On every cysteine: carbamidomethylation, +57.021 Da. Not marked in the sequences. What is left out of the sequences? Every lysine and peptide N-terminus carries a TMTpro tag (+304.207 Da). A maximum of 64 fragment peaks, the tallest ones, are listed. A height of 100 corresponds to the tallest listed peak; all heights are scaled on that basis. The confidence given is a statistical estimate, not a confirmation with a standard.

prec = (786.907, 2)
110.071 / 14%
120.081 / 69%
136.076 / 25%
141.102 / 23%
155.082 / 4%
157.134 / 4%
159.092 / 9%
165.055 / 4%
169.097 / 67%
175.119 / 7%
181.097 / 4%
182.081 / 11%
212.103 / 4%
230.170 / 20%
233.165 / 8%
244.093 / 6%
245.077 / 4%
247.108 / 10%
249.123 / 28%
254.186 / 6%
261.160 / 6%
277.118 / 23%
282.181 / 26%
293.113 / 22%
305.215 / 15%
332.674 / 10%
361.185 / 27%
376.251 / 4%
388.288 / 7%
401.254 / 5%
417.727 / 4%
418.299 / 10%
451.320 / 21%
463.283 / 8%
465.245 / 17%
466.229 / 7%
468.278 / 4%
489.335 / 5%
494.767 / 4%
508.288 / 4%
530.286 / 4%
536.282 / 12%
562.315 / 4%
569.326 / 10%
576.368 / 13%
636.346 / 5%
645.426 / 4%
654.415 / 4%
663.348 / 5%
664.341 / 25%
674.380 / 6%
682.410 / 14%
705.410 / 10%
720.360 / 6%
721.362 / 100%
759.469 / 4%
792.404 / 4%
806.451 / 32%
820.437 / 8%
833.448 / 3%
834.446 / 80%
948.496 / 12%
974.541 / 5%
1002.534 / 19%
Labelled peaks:
m/z 120.08: immonium F
m/z 136.08: immonium Y
m/z 141.10: internal-PA-CO
m/z 169.10: internal-PA
m/z 182.08: y1
m/z 233.17: internal-IF-CO
m/z 249.12: internal-FE-CO
m/z 261.16: internal-IF
m/z 277.12: internal-FE
m/z 282.18: internal-LPA
m/z 293.11: y2-H2O
m/z 305.22: cleaved tag
m/z 465.25: b1
m/z 508.29: a2
m/z 536.28: b2
m/z 636.35: a3
m/z 664.34: b3
m/z 721.36: b4
m/z 806.45: a5
m/z 834.45: b5
m/z 974.54: a7
m/z 1002.53: b7
Interpretation: CAQGLPAIFEY
How sure: near certain
PTMs: only the fixed ones
Calculated monoisotopic mass: 1571.7979 Da
Cleavages seen: 7 of 10
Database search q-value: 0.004
Protein: Titin (TTN, Q8WZ42)
Protein's organism: Homo sapiens

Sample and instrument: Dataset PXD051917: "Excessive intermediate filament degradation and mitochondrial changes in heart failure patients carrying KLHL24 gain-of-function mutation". Sampled organism(s): Homo sapiens. The enzyme used for digestion was trypsin. Recorded with HCD fragmentation (instrument: Orbitrap Exploris 480).